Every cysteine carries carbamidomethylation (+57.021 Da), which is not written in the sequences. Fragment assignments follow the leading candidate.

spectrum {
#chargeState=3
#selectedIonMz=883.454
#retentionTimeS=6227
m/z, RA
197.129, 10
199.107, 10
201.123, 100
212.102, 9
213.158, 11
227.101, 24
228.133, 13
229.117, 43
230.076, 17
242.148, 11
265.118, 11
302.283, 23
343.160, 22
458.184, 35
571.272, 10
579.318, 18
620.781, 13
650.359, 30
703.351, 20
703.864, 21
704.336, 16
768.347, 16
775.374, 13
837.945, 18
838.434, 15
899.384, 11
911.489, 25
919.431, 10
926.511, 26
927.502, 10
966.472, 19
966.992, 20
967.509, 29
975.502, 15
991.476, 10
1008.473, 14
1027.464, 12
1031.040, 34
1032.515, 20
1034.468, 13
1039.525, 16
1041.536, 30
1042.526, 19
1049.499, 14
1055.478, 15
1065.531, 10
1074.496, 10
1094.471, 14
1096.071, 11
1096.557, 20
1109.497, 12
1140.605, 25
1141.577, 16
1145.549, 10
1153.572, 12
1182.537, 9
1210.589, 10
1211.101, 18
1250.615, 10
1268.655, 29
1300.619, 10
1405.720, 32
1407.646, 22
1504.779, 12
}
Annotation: {"579.318": "y5", "650.359": "y6", "926.511": "y8", "1041.536": "y9", "1140.605": "y10", "1268.655": "y11", "1405.720": "y12", "703.351": "y12 2+", "1504.779": "y13", "837.945": "y15 2+", "911.489": "y16 2+", "975.502": "y17 2+", "1039.525": "y18 2+", "1096.071": "y19 2+", "1153.572": "y20 2+", "229.117": "b2", "343.160": "b3", "458.184": "b4", "571.272": "b5", "966.992": "y17-NH3 2+", "1031.040": "y18-NH3 2+", "991.476": "b17-NH3 2+", "201.123": "a2", "213.158": "int(LV)", "228.133": "int(IN)", "230.076": "int(ND)", "242.148": "int(LQ)"}
Putative peptide: DINDLQQFGLVHQVDYIAASFVR (very high)
Formula: C120H182N32O36
Monoisotopic mass: 2647.3395 Da
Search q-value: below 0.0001
Organism: Ectocarpus siliculosus
Observed mass: 2647.340 Da
Order not fixed by the main ion series: D1-I2, G9-L10, Y16-I17, A19-R23

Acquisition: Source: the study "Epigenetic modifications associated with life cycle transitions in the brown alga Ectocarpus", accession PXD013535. The sample was obtained from Ectocarpus siliculosus. Recorded for this sample: strain: Ec32; material: histones from isolated nuclei; extract: acid-extracted histones, SDS-PAGE gel band, protease digest. Protease for the digest: trypsin. Instrument: Q Exactive HF-X; fragmentation: HCD.